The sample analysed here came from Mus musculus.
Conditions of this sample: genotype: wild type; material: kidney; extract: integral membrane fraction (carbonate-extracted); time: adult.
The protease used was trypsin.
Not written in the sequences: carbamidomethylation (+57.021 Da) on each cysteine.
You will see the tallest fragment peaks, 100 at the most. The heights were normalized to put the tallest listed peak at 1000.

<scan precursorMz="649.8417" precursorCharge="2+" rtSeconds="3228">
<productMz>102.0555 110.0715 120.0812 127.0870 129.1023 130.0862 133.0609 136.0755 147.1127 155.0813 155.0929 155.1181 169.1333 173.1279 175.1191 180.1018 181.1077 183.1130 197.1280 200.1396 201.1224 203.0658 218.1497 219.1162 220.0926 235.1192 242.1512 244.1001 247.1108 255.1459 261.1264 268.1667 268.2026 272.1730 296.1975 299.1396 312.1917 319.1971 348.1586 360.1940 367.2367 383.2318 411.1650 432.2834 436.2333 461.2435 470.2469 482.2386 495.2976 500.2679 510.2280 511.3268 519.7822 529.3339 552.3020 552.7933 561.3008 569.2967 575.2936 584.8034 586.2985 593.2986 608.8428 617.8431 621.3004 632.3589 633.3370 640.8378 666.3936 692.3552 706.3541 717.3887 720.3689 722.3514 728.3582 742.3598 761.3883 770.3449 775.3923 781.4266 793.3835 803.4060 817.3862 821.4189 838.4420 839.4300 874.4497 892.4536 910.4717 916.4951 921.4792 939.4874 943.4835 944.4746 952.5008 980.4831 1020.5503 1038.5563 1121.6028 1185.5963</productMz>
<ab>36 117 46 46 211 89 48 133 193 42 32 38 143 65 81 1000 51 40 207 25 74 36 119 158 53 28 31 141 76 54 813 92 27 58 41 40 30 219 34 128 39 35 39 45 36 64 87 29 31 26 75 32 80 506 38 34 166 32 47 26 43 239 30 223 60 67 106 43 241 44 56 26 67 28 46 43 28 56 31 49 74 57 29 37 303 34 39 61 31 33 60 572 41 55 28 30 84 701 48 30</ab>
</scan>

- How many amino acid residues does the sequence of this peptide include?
  Peptide length = 12 residues.

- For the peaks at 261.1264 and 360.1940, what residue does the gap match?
  A residue mass of 99.0684, that of valine (V), matches the observed gap of 99.0676.

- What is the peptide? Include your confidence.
  * IM[Oxidation]VTGDHPITAK, 0.99

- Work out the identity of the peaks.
  immonium H (110.07); y1-H2O (129.10); y1-NH3 (130.09); y1 (147.11); b2-CH4SO (197.13); y2-H2O (200.14); y2-NH3 (201.12); y2 (218.15); internal-M[Oxidation]V-CO (219.12); internal-HP (235.12); internal-M[Oxidation]V (247.11); b2 (261.13); b3-CH4SO (296.20); internal-PIT (312.19); y3 (319.20); internal-M[Oxidation]VT (348.16); b3 (360.19); internal-PITA (383.23); internal-TGDH (411.17); y4 (432.28); b4 (461.24); y9²⁺ (470.25); y5-H2O (511.33); y10²⁺ (519.78); y5 (529.33); y11-CH4SO²⁺ (561.30); b6-CH4SO (569.30); y11²⁺ (593.30); precursor-CH4SO²⁺ (617.84); precursor-H2O²⁺ (640.84); y6 (666.39); b7-CH4SO (706.35); a7 (742.36); b7 (770.34); y7 (781.43); b8-CH4SO (803.41); y8-NH3 (821.42); y8 (838.44); y9-H2O (921.48); y9 (939.49); b9 (980.48); y10-H2O (1020.55); y10 (1038.56); y11 (1185.60)

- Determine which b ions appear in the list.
  b2, b3, b4, b7 and b9.

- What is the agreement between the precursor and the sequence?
  The theoretical value, m/z 649.8423, yields a relative error of -0.9 ppm.

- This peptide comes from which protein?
  Sodium/potassium-transporting ATPase subunit alpha-1 (Atp1a1, Q8VDN2), residues 614 to 625 (shared; other genes: 5).

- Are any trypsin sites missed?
  Zero missed sites.